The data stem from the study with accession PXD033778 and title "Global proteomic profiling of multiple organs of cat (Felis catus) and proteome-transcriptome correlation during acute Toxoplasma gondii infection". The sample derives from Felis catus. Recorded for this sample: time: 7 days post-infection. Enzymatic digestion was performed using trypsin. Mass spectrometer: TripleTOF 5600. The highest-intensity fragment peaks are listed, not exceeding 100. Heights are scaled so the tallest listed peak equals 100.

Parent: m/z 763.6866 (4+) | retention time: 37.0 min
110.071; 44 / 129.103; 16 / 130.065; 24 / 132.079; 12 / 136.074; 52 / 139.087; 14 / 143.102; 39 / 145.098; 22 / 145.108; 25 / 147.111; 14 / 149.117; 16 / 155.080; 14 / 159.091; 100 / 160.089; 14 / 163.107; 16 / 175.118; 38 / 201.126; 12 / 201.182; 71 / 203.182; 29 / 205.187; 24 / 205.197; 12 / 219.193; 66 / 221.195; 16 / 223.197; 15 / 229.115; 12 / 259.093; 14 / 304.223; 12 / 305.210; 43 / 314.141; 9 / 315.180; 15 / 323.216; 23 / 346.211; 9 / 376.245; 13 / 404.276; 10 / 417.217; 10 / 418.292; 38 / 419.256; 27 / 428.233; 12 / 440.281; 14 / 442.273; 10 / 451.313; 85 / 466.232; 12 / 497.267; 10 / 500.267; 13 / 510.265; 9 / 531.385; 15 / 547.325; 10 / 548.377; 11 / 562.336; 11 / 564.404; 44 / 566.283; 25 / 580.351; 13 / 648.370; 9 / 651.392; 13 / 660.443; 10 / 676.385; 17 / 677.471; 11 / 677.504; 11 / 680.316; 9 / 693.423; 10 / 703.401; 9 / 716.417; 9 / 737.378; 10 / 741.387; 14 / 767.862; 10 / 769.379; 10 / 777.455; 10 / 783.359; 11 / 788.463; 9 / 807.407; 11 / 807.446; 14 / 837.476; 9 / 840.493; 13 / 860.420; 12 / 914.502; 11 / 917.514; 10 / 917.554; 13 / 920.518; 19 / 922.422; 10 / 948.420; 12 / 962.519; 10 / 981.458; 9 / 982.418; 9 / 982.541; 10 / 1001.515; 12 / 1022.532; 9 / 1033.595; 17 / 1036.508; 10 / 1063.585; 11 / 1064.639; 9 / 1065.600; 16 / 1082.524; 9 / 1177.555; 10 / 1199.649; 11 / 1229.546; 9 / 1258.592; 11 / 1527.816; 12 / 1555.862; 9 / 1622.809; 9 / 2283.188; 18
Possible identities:
- [+304.2054]-NM[+15.9949]LQLLQDK[+304.2054]ETYSWLLK[+304.2054]	90%
Theoretical neutral mass: 3050.7243 Da | Mass error: -2.3 ppm | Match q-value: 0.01 | Protein: Interferon-induced GTP-binding protein Mx1 (MX1, A0ABI7XYM1) | Residues: 675-691 | Order taken from the database: L3-Q4, Q7-L15
Ion assignments:
  136.07 immonium Y
  159.09 immonium W
  305.21 cleaved tag
  419.26 b1
  451.31 y1
  564.40 y2
  566.28 b2
  651.39 a3
  807.45 b4
  920.52 b5
  1033.60 b6